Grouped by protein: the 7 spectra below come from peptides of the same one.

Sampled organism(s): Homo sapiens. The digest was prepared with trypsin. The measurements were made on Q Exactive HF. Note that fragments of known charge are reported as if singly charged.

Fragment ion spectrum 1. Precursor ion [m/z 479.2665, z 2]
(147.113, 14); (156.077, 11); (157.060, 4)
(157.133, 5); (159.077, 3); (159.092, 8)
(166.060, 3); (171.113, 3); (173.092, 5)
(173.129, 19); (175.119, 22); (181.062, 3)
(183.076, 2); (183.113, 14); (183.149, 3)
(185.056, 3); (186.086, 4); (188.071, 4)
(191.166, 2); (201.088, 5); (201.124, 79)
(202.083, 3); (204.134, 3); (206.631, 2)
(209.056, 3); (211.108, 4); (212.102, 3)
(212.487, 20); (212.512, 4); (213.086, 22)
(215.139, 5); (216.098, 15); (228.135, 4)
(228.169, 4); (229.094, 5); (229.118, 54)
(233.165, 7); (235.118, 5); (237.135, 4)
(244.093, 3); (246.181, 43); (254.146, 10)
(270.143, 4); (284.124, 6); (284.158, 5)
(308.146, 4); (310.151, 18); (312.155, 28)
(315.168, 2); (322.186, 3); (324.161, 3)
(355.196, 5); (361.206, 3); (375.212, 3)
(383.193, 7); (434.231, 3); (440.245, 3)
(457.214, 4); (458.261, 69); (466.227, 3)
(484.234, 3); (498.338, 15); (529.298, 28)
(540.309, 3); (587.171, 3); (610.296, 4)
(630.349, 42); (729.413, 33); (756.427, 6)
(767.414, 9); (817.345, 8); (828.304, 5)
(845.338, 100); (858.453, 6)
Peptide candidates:
1) VEVTAPDVK: near certain
Fragment annotation:
| m/z | ion |
|---|---|
| 147.113 | y1+ |
| 173.092 | internal TA |
| 201.124 | a2+ |
| 211.108 | b2-H2O+ |
| 213.086 | internal PD |
| 228.169 | y2-H2O+ |
| 229.118 | b2+ |
| 246.181 | y2+ |
| 270.143 | internal TAP |
| 284.124 | internal APD |
| 312.155 | internal PDV |
| 361.206 | y3+ |
| 383.193 | internal APDV |
| 458.261 | y4+ |
| 529.298 | y5+ |
| 630.349 | y6+ |
| 729.413 | y7+ |
| 858.453 | y8+ |

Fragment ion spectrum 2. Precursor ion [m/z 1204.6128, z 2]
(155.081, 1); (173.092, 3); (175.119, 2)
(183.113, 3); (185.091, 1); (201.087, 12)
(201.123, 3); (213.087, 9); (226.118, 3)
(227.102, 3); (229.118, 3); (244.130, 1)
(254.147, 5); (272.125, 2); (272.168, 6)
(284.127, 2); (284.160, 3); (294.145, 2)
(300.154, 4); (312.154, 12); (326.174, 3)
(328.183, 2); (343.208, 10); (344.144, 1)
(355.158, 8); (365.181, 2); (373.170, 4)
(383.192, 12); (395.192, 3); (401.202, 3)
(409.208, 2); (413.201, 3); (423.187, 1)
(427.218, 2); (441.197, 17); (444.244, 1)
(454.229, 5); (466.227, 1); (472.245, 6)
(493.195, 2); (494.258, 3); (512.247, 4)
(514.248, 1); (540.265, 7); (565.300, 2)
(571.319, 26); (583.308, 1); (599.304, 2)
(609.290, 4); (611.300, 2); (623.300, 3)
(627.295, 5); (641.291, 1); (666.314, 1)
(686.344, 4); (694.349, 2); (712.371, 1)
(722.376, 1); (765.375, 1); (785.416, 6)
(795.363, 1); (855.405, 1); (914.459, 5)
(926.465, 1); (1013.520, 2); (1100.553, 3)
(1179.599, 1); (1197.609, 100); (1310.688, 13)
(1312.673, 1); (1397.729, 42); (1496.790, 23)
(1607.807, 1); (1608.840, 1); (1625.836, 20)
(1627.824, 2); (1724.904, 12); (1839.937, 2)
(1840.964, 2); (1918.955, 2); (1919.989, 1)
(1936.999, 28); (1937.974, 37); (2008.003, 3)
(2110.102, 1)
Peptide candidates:
1) AEVTAPDVEVSLPSVEVDVEAPR: near certain
Fragment annotation:
| m/z | ion |
|---|---|
| 173.092 | a2+ |
| 175.119 | y1+ |
| 183.113 | internal VT-H2O |
| 185.091 | internal PS |
| 201.087 | b2+ |
| 201.123 | internal VT |
| 213.087 | internal PD |
| 229.118 | internal EV |
| 272.168 | y2+ |
| 284.160 | internal PSV |
| 300.154 | b3+ |
| 312.154 | internal PDV |
| 328.183 | internal VEV |
| 343.208 | y3+ |
| 344.144 | internal DVE |
| 383.192 | b4-H2O+ |
| 401.202 | b4+ |
| 413.201 | internal PSVE |
| 441.197 | internal PDVE |
| 444.244 | a5+ |
| 454.229 | b5-H2O+ |
| 472.245 | b5+ |
| 540.265 | internal PDVEV |
| 571.319 | y5+ |
| 599.304 | y11++ |
| 627.295 | internal PDVEVS |
| 666.314 | b7-H2O+ |
| 686.344 | y6+ |
| 765.375 | b8-H2O+ |
| 785.416 | y7+ |
| 914.459 | y8+ |
| 1013.520 | y9+ |
| 1100.553 | y10+ |
| 1179.599 | y11-H2O+ |
| 1197.609 | y11+ |
| 1310.688 | y12+ |
| 1397.729 | y13+ |
| 1496.790 | y14+ |
| 1607.807 | y15-H2O+ |
| 1625.836 | y15+ |
| 1724.904 | y16+ |
| 1839.937 | y17+ |
| 1918.955 | b19-H2O+ |
| 1936.999 | b19+ |
| 2008.003 | y19+ |

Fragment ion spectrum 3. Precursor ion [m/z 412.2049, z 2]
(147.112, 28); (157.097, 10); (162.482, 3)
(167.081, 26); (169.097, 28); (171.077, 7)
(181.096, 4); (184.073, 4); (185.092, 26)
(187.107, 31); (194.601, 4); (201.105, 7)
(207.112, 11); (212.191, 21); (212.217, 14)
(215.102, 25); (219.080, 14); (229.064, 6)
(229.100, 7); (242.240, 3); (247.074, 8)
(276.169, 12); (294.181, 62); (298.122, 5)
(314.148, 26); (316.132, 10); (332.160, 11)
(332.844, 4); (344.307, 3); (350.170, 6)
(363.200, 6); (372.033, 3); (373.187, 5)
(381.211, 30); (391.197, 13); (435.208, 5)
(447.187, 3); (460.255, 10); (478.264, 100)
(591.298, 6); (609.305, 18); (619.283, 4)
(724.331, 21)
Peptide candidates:
1) VDMPSFK: near certain
Fragment annotation:
| m/z | ion |
|---|---|
| 147.112 | y1+ |
| 157.097 | internal PS-CO |
| 167.081 | internal PS-H2O |
| 185.092 | internal PS |
| 187.107 | a2+ |
| 201.105 | internal MP-CO |
| 215.102 | b2+ |
| 219.080 | internal DM-CO |
| 229.100 | internal MP |
| 247.074 | internal DM |
| 276.169 | y2-H2O+ |
| 294.181 | y2+ |
| 298.122 | internal MPS-H2O |
| 314.148 | internal PSF-H2O |
| 316.132 | internal MPS |
| 332.160 | internal PSF |
| 363.200 | y3-H2O+ |
| 381.211 | y3+ |
| 460.255 | y4-H2O+ |
| 478.264 | y4+ |
| 591.298 | y5-H2O+ |
| 609.305 | y5+ |
| 724.331 | y6+ |

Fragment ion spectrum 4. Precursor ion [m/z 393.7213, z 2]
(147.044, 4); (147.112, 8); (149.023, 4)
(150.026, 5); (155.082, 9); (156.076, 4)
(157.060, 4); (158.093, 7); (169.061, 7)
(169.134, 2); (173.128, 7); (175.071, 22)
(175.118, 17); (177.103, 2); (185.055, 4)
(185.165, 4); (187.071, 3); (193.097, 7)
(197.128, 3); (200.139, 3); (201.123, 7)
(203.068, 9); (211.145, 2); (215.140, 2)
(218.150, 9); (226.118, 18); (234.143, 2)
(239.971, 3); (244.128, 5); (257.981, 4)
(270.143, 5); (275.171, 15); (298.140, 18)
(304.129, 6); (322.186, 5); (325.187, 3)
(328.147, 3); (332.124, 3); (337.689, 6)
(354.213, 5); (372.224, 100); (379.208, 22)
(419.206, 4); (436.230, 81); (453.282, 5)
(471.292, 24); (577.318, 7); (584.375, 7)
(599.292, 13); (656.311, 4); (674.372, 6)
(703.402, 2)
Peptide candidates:
1) DSLVPGAK: near certain
Fragment annotation:
| m/z | ion |
|---|---|
| 147.112 | y1+ |
| 155.082 | internal PG |
| 169.134 | internal VP-CO |
| 175.071 | a2+ |
| 185.055 | b2-H2O+ |
| 197.128 | internal VP |
| 200.139 | y2-H2O+ |
| 201.123 | y2-NH3+ |
| 203.068 | b2+ |
| 218.150 | y2+ |
| 226.118 | internal PGA |
| 275.171 | y3+ |
| 298.140 | b3-H2O+ |
| 325.187 | internal VPGA |
| 354.213 | y4-H2O+ |
| 372.224 | y4+ |
| 471.292 | y5+ |
| 584.375 | y6+ |

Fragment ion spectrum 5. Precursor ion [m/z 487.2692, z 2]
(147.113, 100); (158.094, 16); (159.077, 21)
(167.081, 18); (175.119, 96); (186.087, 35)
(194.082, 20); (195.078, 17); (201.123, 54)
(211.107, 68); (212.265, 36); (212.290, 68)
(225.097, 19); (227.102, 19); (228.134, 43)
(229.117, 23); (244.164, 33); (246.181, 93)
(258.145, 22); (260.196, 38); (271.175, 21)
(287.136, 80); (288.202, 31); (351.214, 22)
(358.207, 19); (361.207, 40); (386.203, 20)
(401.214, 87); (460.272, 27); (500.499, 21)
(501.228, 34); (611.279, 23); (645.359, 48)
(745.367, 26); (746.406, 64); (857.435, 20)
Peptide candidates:
1) VQTGQVDVK: near certain
Fragment annotation:
| m/z | ion |
|---|---|
| 147.113 | y1+ |
| 211.107 | b2-NH3+ |
| 228.134 | b2+ |
| 246.181 | y2+ |
| 287.136 | internal QTG |
| 358.207 | a4+ |
| 361.207 | y3+ |
| 386.203 | b4+ |
| 460.272 | y4+ |
| 645.359 | y6+ |
| 746.406 | y7+ |
| 857.435 | y8-NH3+ |

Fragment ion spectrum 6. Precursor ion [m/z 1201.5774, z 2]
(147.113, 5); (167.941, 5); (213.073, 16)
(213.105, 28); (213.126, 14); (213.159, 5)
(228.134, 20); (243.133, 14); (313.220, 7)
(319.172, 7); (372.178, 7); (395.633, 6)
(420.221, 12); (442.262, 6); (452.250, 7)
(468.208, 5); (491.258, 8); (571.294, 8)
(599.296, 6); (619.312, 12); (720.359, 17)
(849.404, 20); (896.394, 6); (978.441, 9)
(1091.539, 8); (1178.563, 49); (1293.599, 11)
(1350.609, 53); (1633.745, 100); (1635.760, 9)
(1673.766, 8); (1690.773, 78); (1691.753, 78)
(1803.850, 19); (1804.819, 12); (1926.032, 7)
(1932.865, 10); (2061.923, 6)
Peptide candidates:
1) AGVLEELGPWGDSLEETGAATGSR: near certain
Fragment annotation:
| m/z | ion |
|---|---|
| 213.159 | internal VL |
| 228.134 | b3+ |
| 243.133 | internal LE |
| 319.172 | y3+ |
| 372.178 | internal LEE |
| 420.221 | y4+ |
| 452.250 | b5-H2O+ |
| 491.258 | y5+ |
| 599.296 | b6+ |
| 619.312 | y7+ |
| 720.359 | y8+ |
| 849.404 | y9+ |
| 978.441 | y10+ |
| 1091.539 | y11+ |
| 1178.563 | y12+ |
| 1293.599 | y13+ |
| 1350.609 | y14+ |
| 1633.745 | y16+ |
| 1673.766 | y17-NH3+ |
| 1690.773 | y17+ |
| 1803.850 | y18+ |
| 1932.865 | y19+ |
| 2061.923 | y20+ |

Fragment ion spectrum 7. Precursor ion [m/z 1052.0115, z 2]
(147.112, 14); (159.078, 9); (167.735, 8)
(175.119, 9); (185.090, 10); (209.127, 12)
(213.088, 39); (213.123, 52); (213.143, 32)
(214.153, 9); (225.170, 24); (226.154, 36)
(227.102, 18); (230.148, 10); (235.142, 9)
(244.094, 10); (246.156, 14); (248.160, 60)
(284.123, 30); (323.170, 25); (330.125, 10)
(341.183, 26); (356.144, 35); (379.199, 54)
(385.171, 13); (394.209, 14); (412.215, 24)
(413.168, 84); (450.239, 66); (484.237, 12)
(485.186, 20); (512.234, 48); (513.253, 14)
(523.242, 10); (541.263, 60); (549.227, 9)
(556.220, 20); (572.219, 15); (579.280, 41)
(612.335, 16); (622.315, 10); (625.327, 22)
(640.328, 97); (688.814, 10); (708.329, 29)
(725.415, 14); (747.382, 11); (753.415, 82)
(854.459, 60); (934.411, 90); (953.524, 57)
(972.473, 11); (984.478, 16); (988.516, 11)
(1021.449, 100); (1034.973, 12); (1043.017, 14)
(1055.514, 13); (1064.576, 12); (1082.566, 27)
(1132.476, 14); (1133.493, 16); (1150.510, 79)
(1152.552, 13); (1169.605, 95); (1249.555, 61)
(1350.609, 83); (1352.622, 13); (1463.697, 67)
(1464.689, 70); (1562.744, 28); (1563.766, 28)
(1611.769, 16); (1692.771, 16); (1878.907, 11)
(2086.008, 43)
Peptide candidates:
1) KPDAEVLTVESPEEEAMTK: near certain
Fragment annotation:
| m/z | ion |
|---|---|
| 147.112 | y1+ |
| 185.090 | internal SP |
| 209.127 | b2-NH3+ |
| 213.088 | internal PD |
| 226.154 | b2+ |
| 227.102 | internal PE |
| 230.148 | y2-H2O+ |
| 248.160 | y2+ |
| 284.123 | internal PDA |
| 323.170 | b3-H2O+ |
| 341.183 | b3+ |
| 356.144 | internal PEE |
| 379.199 | y3+ |
| 394.209 | b4-H2O+ |
| 412.215 | b4+ |
| 413.168 | internal PDAE |
| 450.239 | y4+ |
| 485.186 | internal PEEE |
| 512.234 | internal PDAEV |
| 523.242 | b5-H2O+ |
| 541.263 | b5+ |
| 556.220 | internal PEEEA |
| 579.280 | y5+ |
| 612.335 | a6+ |
| 622.315 | b6-H2O+ |
| 625.327 | b12-NH3++ |
| 640.328 | b6+ |
| 708.329 | y6+ |
| 725.415 | a7+ |
| 753.415 | b7+ |
| 854.459 | b8+ |
| 934.411 | y8+ |
| 953.524 | b9+ |
| 1021.449 | y9+ |
| 1043.017 | precursor-H2O++ |
| 1064.576 | b10-H2O+ |
| 1082.566 | b10+ |
| 1132.476 | y10-H2O+ |
| 1150.510 | y10+ |
| 1169.605 | b11+ |
| 1249.555 | y11+ |
| 1350.609 | y12+ |
| 1463.697 | y13+ |
| 1464.689 | y13+ M+1 |
| 1562.744 | y14+ |

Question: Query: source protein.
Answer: Protein AHNAK2 (AHNAK2, Q8IVF2).